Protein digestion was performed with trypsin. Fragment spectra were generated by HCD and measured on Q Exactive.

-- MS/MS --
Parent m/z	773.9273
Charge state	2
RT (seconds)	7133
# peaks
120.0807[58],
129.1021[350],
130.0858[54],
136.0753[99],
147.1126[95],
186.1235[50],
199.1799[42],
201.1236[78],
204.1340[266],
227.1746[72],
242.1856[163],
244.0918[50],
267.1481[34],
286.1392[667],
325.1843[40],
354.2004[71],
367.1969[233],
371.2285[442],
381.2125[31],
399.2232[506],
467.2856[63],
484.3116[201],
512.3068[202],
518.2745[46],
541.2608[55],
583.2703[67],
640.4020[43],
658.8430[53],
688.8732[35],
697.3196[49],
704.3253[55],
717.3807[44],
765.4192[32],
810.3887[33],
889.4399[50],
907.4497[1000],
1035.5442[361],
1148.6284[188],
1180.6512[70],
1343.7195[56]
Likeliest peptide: LGDILKPLNSEYGK
Confidence: 0.99
Explained intensity: 93% | From protein: Photosystem II reaction center protein H (psbH, K9VFI1) | Measured neutral mass: 1545.840 Da
Fragment assignments:
| m/z | ion |
|---|---|
| 907.45 | y8 |
| 286.14 | b3 |
| 399.22 | b4 |
| 371.23 | a4 |
| 1035.54 | y9 |
| 129.10 | y1-H2O |
| 204.13 | y2 |
| 367.20 | y3 |
| 512.31 | b5 |
| 484.31 | a5 |
| 1148.63 | y10 |
| 242.19 | LK internal |
| 136.08 | imm Y |
| 147.11 | y1 |
| 227.17 | IL internal |
| 1180.65 | b11 |
| 583.27 | y5 |
| 1343.72 | b12 |
| 704.33 | PLNSEY internal |
| 541.26 | PLNSE internal |
| 130.09 | y1-NH3 |
| 186.12 | y2-H2O |
| 889.44 | y8-H2O |
| 697.32 | y6 |
| 518.27 | y9++ |
| 717.38 | y13++ |
| 640.40 | b6 |
| 199.18 | IL-CO internal |
| 325.18 | PLN internal |
| 688.87 | y12++ |
| 765.42 | precursor-NH3++ |
| 381.21 | b4-H2O |